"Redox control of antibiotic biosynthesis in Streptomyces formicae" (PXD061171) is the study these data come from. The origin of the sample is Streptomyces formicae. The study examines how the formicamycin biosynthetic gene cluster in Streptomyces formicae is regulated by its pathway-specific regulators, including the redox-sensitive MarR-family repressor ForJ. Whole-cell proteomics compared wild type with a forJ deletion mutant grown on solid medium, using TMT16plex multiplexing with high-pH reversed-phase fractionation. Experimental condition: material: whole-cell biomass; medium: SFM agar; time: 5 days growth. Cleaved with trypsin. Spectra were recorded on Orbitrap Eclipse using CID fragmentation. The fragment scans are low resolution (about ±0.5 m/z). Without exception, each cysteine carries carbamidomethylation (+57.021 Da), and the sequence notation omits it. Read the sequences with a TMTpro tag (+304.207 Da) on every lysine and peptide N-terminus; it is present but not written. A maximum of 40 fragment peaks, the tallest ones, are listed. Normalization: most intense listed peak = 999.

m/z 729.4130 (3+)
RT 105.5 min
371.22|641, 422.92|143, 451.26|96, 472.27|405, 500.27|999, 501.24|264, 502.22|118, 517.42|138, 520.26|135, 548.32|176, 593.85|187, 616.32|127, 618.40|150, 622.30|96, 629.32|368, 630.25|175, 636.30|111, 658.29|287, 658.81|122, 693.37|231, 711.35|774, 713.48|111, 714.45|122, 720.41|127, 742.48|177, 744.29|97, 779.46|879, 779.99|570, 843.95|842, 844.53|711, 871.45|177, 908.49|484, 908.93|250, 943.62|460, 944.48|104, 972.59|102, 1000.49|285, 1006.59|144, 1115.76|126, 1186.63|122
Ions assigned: 500.27 = y4 | 779.46 = b12(2+) | 843.95 = b13(2+) | 844.53 = b5 | 371.22 = y3 | 908.49 = b14(2+) | 943.62 = b6 | 472.27 = b6(2+) | 629.32 = y5 | 658.29 = b10(2+) | 1000.49 = y8 | 501.24 = y4 iso1 | 593.85 = y10(2+) or b9(2+) | 742.48 = y6 | 871.45 = y7 | 630.25 = y5 iso1 | 618.40 = b3 | 1006.59 = b16(2+) | 422.92 = b5(2+) | 517.42 = b2 | 1115.76 = b8 | 1186.63 = y10 or b9 | 713.48 = b4-H2O | 944.48 = b6 iso1 | 622.30 = y11(2+)
Rank 1: LVTILVGDAEEIEEPVR
Estimated confidence: almost certain
Alternatives: n/a
Modified residues: only the fixed ones | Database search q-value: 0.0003 | Observed mass: 2185.217 Da | Order not fixed by the main ion series: L1-V2, G7-D8, P15-V16